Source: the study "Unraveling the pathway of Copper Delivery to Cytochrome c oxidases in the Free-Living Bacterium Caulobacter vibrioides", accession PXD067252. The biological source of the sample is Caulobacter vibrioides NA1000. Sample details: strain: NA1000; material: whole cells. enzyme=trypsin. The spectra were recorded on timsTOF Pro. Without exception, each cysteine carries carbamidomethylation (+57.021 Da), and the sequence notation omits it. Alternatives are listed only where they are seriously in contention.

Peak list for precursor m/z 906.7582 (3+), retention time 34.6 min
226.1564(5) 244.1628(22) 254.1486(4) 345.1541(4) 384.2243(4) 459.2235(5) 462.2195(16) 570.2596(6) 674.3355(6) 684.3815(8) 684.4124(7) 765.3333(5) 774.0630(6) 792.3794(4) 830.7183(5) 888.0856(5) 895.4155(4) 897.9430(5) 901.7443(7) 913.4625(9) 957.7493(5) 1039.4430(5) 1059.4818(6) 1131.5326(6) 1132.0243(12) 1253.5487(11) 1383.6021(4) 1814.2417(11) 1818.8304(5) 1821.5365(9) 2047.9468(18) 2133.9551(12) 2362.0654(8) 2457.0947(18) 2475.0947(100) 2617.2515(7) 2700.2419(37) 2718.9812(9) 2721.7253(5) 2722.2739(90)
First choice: LDDLKVDNLYFENTDGGHANGADPK
Confidence in the match: fairly high
Mods: none; Calculated mass: 2717.2569 Da; Mass error: -1.5 ppm; Matched intensity: 47%; Bonds covered: 12 of 24; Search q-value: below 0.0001; Source protein: Prolyl endopeptidase family (CCNA_03801, A0A0H3CCK4); Species: Caulobacter vibrioides; Residues the ladder does not order: L1-D2, D7-N8, L9-Y10, F11-E12, T14-D15, G16-A19, N20-D23, P24-K25
Interpreted peaks: 244.1628 is y2, 462.2195 is y10(2+), 570.2596 is y12(2+), 1253.5487 is y13, 765.3333 is y15(2+), 2133.9551 is y20, 1131.5326 is y21(2+), 792.3794 is y22(3+), 830.7183 is y23(3+), 684.3815 is b6, 913.4625 is b8, 1059.4818 is b19(2+), 2475.0947 is b23, 226.1564 is y2-H2O, 2457.0947 is b23-H2O, 1132.0243 is y21(2+) 13C